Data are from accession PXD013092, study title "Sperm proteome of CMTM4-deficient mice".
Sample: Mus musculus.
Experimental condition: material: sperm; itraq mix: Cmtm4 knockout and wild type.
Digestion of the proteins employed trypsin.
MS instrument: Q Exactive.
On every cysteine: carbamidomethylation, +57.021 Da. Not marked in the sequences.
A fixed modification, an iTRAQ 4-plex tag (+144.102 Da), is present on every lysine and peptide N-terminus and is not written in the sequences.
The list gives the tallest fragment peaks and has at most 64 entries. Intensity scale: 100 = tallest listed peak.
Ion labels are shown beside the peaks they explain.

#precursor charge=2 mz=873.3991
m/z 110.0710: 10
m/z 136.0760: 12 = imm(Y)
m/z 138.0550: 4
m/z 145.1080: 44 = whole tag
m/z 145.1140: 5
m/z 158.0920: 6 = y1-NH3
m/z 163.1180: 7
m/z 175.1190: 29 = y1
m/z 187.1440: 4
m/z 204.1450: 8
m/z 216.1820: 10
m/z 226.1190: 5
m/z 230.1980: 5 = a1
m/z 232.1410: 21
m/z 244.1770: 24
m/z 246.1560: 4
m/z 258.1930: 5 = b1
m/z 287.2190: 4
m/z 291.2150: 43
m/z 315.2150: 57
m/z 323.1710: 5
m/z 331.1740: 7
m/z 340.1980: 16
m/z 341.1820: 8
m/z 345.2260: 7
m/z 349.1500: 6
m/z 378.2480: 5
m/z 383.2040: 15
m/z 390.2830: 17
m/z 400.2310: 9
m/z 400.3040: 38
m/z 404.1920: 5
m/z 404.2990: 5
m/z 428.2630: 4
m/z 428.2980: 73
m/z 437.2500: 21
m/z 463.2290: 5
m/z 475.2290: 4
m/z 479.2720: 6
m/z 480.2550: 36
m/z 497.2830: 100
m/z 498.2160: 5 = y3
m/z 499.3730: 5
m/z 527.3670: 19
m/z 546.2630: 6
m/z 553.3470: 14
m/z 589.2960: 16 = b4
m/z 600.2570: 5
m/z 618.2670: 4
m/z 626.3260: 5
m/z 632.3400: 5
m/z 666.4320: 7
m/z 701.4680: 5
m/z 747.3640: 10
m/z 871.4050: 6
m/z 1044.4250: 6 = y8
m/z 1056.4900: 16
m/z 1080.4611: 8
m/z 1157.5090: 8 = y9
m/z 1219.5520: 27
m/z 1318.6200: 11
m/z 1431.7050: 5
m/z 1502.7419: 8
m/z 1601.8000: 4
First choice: LESDISAQMEYCR [0.90]
Mods: only the fixed ones | Theoretical neutral mass: 1744.7882 Da | Intensity explained: 15% | Backbone bonds with an ion: 5 of 12 | Protein match: Fibrinogen beta chain (Fgb, Q8K0E8) | Protein positions: 202-214 | Species: Mus musculus | Observed mass: 1744.784 Da